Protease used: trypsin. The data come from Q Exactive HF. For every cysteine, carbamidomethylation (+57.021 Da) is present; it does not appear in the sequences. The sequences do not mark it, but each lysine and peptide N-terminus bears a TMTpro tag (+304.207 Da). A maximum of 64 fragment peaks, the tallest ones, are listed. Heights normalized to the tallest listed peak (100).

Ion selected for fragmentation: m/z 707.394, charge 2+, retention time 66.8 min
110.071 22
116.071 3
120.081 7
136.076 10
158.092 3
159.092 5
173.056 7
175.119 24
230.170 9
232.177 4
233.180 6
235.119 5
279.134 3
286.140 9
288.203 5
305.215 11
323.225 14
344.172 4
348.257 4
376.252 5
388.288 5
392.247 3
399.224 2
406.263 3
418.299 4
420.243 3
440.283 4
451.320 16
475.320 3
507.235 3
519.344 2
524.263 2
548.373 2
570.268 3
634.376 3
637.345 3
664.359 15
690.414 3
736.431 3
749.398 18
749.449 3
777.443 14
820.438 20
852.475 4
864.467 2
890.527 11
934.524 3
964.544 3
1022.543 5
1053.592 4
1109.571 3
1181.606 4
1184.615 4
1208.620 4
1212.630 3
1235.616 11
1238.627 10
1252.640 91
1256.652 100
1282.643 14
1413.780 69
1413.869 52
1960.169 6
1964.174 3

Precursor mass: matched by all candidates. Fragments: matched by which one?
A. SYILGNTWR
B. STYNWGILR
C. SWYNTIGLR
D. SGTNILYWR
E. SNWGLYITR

Choice D (SGTNILYWR).

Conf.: 99%
Matched peaks:
mz,ion
136.076,immonium Y
158.092,y1-NH3
159.092,immonium W
175.119,y1
305.215,tag ion
344.172,y2-NH3
392.247,b1
507.235,y3-NH3
524.263,y3
637.345,y4
664.359,b4
749.449,a5
777.443,b5
864.467,y6
890.527,b6
1022.543,y8
1053.592,b7
1413.780,p